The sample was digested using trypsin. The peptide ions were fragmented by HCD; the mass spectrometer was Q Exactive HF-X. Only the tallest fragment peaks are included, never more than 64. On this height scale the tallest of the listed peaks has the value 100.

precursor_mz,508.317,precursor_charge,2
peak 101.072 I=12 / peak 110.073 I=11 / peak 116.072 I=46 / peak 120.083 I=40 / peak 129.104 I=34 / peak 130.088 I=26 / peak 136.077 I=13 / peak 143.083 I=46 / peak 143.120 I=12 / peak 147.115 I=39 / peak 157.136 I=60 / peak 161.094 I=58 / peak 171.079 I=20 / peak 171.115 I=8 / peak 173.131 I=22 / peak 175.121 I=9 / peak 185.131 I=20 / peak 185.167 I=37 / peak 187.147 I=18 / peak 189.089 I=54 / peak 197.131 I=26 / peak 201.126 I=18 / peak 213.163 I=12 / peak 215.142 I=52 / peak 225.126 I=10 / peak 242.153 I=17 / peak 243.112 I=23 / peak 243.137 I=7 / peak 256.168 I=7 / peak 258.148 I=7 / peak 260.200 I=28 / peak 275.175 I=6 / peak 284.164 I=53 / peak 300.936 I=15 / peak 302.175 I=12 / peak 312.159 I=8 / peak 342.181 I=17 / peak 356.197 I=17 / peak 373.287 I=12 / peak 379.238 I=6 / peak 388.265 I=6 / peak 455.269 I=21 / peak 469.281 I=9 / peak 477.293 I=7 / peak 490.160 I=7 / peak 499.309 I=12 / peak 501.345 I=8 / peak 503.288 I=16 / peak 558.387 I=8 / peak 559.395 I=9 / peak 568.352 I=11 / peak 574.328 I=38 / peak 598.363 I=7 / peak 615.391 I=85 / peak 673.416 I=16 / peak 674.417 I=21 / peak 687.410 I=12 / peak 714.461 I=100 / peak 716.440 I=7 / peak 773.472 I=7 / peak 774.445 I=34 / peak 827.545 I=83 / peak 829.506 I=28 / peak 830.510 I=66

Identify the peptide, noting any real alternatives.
{"STLVNQILK": 0.99}

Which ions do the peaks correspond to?
- 714.46: y6
- 615.39: y5
- 827.55: y7
- 161.09: a2
- 189.09: b2
- 284.16: b3-H2O
- 147.12: y1
- 129.10: y1-H2O
- 260.20: y2
- 130.09: y1-NH3
- 455.27: int. LVNQ
- 171.08: b2-H2O
- 356.20: int. NQI
- 342.18: int. VNQ
- 302.18: b3
- 373.29: y3
- 499.31: p-H2O(2+)
- 101.07: imm(Q)
- 469.28: int. NQIL
- 501.35: y4
- 598.36: y5-NH3

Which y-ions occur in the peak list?
y1, y2, y3, y4, y5, y6 and y7.

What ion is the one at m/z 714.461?
The ion observed at m/z 714.461 is y6. It represents the last 6 residues (VNQILK), charge 1+.

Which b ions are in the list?
b2 and b3.